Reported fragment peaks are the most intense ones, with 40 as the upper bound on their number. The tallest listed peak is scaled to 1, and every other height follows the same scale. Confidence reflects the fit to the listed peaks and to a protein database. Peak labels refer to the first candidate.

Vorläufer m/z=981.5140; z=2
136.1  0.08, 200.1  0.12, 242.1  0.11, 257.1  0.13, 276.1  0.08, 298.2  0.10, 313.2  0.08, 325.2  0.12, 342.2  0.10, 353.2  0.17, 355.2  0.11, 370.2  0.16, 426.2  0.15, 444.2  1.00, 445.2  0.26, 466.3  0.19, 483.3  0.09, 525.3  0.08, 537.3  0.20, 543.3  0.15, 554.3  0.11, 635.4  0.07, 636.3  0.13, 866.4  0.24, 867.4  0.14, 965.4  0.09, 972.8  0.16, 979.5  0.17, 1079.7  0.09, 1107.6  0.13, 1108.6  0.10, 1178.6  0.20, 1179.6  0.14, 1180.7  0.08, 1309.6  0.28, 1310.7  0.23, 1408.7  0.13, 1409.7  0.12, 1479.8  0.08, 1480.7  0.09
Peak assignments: y2 276.1 | y4 444.2 | y5 543.3 | y8 866.4 | y9 979.5 | y10 1107.6 | y11 1178.6 | y12 1309.6 | y13 1408.7 | y14 1479.8 | b2 200.1 | b3 257.1 | b4 370.2 | b5 483.3 | b6 554.3 | y4-H2O 426.2 | y5-H2O 525.3 | b4-NH3 353.2 | b5-NH3 466.3 | b6-NH3 537.3 | b7-H2O 635.4 | b7-NH3 636.3 | b11-NH3 1079.7 | a4 342.2 | precursor-H2O^2 972.8 | imm. Y 136.1 | y4 iso1 445.2 | y8 iso1 867.4 | y10 iso1 1108.6 | y11 iso1 1179.6 | y12 iso1 1310.7 | y13 iso1 1409.7
Candidate peptides:
- QAGLLAVMAQLGCYVPAEK [99%]
Modified residues: none | Theoretical neutral mass: 1961.0114 Da | Mass error: +1.0 ppm | Matched intensity: 87% | Order not shown by the fragments: Q1-A2, G12-Y14, P16-A17, E18-K19

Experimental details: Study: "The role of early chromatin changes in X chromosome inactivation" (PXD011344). This sample is of Mus musculus origin. Sample details: strain: TX1072 female embryonic stem cell line or derived clone; material: embryonic stem cell nuclear extract; extract: anti-FLAG immunoprecipitation, on-bead digest. The digesting enzyme was trypsin. MS instrument: Orbitrap Fusion | fragmentation: HCD. MS2 resolution: low (0.5 m/z tolerance).